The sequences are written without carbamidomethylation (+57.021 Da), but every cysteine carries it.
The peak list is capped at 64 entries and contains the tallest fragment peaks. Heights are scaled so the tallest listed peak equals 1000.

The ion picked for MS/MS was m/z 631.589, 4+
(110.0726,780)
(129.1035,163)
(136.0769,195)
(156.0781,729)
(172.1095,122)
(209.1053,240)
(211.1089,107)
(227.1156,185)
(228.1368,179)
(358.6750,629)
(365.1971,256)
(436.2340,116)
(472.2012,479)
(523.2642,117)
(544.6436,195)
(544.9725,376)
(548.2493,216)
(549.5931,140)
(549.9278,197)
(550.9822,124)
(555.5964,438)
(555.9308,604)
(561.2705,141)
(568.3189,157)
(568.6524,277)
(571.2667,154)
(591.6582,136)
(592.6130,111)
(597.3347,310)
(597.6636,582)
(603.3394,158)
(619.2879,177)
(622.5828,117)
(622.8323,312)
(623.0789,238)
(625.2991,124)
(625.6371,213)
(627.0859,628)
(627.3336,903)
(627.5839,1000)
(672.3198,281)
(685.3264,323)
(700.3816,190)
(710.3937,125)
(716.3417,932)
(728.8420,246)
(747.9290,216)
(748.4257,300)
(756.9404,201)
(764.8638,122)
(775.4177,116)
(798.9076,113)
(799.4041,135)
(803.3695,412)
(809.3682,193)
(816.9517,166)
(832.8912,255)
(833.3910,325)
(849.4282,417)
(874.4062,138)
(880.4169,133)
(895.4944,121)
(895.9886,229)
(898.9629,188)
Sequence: KAGKSVGVVTTTRVQHASPAGTYAH - 0.90
Modified residues: none
Monoisotopic mass: 2522.3354 Da
Backbone bonds with an ion: 11 of 24
Source protein: Alkaline phosphatase, placental type (ALPP, P05187)
Observed mass: 2522.327 Da
Peak identities:
* 156.0781 = y(1)
* 227.1156 = y(2)
* 548.2493 = y(5)
* 619.2879 = y(6)
* 716.3417 = y(7)
* 358.6750 = y(7)^2
* 803.3695 = y(8)
* 874.4062 = y(9)
* 798.9076 = y(15)^2
* 849.4282 = y(16)^2
* 898.9629 = y(17)^2
* 775.4177 = y(23)^3
* 603.3394 = b(18)^3
* 209.1053 = y(2)-18
* 561.2705 = y(11)-18^2
* 228.1368 = b(5)-17^2
* 627.0859 = p-18^4
* 627.3336 = p-17^4
* 365.1971 = internal VQH
* 436.2340 = internal VQHA
* 110.0726 = imm H
* 136.0769 = imm Y
* 627.5839 = p-17^4 isotope
* 799.4041 = y(15)^2 isotope

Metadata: The sample was taken from Homo sapiens. The peptide ions were fragmented by HCD.